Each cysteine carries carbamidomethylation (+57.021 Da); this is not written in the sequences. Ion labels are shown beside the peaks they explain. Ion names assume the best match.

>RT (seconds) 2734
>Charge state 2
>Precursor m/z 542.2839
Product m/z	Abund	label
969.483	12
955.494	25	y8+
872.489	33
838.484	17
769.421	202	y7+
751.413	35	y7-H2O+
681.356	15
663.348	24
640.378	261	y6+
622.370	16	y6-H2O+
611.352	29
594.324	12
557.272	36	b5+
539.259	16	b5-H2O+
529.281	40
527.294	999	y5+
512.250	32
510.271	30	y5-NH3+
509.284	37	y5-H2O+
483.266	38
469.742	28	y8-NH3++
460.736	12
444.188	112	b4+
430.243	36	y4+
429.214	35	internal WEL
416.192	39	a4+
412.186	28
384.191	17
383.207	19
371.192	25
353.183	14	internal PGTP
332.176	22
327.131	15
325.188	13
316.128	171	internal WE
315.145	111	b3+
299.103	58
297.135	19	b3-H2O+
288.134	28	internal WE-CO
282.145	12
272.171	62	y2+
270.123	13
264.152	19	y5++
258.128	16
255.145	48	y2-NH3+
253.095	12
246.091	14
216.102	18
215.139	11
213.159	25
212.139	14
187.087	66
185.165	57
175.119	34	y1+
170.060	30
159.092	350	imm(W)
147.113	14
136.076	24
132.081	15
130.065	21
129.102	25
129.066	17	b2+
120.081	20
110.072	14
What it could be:
- GAWELPGTPR | 99%
Mods: none; Formula: C49H74N14O14; Mass error: +2.2 ppm; From protein: General transcription factor 3C polypeptide 2 (GTF3C2, Q8WUA4); Residues: 479-488; Precursor neutral mass: 1082.553 Da; Residues the ladder does not order: G1-A2, G7-T8

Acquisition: The sample derives from Homo sapiens. Spectra were acquired by HCD fragmentation.